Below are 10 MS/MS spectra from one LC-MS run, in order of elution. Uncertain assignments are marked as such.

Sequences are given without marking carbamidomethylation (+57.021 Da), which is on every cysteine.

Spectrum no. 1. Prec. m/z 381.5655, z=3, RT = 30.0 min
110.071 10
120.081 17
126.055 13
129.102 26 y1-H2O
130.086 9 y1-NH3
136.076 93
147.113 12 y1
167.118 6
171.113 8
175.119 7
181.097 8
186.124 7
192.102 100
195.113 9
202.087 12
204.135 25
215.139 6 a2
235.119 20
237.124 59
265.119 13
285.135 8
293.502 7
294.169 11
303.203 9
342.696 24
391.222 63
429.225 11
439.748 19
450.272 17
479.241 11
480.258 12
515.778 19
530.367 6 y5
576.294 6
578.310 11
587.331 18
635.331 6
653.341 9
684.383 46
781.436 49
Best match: IEQELAAIKK
ID confidence: 0.60
Looks chimeric with: YTPPPHFVGK, charge 3, m/z 381.54; its peaks: y2 204.135, b2 265.119, y3 303.203, y4 450.272, y5 587.331, y6 684.383, y7 781.436

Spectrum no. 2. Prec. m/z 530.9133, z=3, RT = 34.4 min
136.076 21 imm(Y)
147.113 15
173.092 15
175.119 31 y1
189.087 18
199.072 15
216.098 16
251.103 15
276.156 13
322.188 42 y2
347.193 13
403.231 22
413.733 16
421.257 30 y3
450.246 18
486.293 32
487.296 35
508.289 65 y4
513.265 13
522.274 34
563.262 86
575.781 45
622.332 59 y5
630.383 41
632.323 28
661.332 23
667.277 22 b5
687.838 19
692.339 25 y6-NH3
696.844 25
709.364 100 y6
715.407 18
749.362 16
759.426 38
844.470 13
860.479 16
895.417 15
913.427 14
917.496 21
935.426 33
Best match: MKDYESQSNSVFR
ID confidence: 0.99

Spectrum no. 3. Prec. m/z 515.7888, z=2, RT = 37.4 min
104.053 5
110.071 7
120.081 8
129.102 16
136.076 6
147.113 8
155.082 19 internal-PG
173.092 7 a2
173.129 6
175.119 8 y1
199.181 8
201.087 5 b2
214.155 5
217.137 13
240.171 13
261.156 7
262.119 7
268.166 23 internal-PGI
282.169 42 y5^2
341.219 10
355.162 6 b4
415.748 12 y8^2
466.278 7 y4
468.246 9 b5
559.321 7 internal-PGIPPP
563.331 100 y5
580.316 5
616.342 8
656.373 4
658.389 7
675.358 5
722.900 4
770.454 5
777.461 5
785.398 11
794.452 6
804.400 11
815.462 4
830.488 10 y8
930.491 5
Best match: AEPGIPPPPR
ID confidence: 0.99

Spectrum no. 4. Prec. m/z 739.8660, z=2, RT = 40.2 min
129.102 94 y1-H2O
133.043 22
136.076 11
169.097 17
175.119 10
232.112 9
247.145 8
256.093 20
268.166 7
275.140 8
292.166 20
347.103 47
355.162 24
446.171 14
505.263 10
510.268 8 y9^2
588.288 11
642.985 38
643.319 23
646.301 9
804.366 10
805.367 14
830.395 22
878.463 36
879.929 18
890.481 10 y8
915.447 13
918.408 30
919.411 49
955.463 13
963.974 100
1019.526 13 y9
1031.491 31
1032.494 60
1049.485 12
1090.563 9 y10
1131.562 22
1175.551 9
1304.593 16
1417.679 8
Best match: EASTAEEETGTIIK
ID confidence: 0.60
Looks chimeric with: DACVINSEFHER, charge 2, m/z 738.83; its peaks: y1 175.119, b3 347.103, b4 446.171, y4 588.288, y6 804.366, y7 918.408, y8 1031.491

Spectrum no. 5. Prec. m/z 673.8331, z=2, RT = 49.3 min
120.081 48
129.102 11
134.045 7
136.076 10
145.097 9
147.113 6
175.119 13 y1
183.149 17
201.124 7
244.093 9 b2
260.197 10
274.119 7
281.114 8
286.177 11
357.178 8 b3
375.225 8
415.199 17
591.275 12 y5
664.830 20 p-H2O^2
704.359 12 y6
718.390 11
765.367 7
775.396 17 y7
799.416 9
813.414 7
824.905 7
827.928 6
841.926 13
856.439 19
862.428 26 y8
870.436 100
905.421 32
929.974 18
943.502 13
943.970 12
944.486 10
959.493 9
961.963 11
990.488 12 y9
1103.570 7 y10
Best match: QDLQSALAESER
ID confidence: 0.99

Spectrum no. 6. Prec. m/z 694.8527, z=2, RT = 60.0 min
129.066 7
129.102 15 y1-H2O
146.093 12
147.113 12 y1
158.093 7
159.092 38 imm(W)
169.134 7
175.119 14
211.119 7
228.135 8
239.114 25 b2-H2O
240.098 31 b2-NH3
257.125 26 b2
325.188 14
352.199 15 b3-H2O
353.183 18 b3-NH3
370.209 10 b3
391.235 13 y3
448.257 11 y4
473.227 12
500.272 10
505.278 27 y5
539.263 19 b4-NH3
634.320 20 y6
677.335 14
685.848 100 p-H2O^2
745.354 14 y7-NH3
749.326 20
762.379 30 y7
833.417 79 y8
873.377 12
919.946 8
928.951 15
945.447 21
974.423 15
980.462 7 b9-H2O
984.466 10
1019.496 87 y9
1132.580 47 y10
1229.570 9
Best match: QQIWAQEGGPFK
ID confidence: 0.99

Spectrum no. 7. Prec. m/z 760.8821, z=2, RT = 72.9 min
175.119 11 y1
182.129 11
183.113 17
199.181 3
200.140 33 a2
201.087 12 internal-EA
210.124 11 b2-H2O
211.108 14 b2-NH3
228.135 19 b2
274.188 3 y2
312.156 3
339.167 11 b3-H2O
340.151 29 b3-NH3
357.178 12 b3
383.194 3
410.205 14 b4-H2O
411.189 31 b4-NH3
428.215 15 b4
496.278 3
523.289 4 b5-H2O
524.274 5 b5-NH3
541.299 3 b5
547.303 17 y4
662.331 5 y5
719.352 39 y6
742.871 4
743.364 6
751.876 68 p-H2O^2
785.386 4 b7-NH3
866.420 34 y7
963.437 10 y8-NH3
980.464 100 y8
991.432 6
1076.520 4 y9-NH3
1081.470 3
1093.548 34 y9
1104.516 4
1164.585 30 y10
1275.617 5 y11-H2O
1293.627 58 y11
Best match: QVEAINFGDCLVR
ID confidence: 0.99

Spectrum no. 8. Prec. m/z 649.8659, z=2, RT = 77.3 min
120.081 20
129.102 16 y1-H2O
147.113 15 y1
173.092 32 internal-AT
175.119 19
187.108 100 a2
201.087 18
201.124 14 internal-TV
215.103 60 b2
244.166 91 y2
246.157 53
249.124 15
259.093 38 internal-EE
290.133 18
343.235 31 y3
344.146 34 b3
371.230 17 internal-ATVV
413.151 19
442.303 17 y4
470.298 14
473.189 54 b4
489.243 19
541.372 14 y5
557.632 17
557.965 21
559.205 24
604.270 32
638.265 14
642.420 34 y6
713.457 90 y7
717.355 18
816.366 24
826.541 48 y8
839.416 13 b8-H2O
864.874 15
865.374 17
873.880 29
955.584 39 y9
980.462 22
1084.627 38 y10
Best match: DVEEIATVVVPK
ID confidence: 0.99

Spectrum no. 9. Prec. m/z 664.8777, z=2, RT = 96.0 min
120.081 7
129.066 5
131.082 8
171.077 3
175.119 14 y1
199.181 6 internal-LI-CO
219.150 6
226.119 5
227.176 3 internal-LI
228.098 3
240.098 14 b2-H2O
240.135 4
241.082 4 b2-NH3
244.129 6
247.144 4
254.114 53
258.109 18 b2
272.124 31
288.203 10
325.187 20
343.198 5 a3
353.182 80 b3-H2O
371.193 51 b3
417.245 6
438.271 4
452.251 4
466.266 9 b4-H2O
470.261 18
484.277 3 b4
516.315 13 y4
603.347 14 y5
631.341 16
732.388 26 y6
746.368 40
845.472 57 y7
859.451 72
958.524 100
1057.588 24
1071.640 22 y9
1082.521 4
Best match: EQLILESLLDR
ID confidence: 0.99

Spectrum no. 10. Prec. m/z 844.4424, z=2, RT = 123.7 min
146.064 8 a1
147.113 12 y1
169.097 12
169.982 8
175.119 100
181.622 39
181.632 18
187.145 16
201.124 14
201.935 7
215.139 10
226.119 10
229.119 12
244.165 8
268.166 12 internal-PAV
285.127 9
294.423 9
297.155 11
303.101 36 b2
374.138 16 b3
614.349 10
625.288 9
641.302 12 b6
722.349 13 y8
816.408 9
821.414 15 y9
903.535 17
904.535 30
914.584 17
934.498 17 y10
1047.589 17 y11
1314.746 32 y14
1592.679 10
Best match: [Acetyl]-MEAPAVLLVMGVSGSGK
ID confidence: 0.90

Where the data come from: The sample was prepared from Cricetulus griseus. Digestion: trypsin. Spectra were acquired by HCD fragmentation; the instrument was Orbitrap Eclipse.